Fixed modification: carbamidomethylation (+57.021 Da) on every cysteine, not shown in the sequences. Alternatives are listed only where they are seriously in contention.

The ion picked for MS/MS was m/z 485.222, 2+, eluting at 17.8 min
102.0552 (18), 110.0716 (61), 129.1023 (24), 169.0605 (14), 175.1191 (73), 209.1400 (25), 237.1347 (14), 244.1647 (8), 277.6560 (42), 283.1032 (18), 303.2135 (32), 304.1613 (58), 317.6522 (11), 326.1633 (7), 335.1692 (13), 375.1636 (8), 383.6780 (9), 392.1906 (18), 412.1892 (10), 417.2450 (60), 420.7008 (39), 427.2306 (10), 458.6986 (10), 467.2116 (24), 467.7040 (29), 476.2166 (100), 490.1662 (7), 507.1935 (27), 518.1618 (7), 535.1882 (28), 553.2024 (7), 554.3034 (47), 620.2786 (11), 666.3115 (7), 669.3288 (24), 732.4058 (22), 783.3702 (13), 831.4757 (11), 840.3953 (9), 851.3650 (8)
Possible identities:
* EGNDHIER 99%
Modified residues: none
Formula: C38H60N14O16
Monoisotopic mass: 968.4312 Da
Bonds covered: 7 of 7
Taxon: Mus musculus
Measured neutral mass: 968.429 Da
Annotated peaks:
  476.2166 parent-H2O 2+
  175.1191 y1
  110.0716 immonium H
  417.2450 y3
  304.1613 y2
  554.3034 y4
  277.6560 y4 2+
  420.7008 y7 2+
  535.1882 b5-H2O
  669.3288 y5
  102.0552 a1
  283.1032 b3-H2O
  392.1906 y6 2+
  169.0605 b2-H2O
  783.3702 y6
  335.1692 y5 2+
  412.1892 y7-NH3 2+
  383.6780 y6-NH3 2+
  840.3953 y7
  326.1633 y5-H2O 2+
  553.2024 b5

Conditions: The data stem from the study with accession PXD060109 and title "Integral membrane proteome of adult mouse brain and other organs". Organism: Mus musculus. Peptides were generated by digestion with trypsin.